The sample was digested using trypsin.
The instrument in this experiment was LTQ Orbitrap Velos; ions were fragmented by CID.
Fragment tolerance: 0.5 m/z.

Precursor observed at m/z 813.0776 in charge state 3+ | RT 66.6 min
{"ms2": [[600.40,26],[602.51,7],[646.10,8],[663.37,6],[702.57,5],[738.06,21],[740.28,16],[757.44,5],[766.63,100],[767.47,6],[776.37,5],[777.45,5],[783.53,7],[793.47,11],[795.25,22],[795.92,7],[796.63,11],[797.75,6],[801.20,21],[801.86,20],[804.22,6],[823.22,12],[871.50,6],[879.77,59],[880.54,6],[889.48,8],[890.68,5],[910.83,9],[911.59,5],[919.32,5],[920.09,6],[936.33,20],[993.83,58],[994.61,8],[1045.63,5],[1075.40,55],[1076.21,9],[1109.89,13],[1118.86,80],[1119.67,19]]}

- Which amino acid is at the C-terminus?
  Residue: arginine (R).

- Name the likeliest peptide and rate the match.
  SNSYDILIGALSDSGKTDPISQR 99%

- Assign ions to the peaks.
  600.40 -> y5, 602.51 -> y11(2+), 646.10 -> y12(2+), 702.57 -> y13(2+), 738.06 -> y14(2+), 766.63 -> y15(2+), 823.22 -> y16(2+), 879.77 -> y17(2+), 936.33 -> y18(2+), 993.83 -> y19(2+), 1075.40 -> y20(2+), 1118.86 -> y21(2+), 793.47 -> b7, 776.37 -> b7-17, 889.48 -> b8-17, 890.68 -> b8-17 iso1

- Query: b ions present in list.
  b7.

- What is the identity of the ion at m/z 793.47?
  m/z 793.47 is due to b7, that is, the first 7 residues (SNSYDIL), charge 1+.

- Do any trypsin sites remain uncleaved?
  1 altogether: after K16.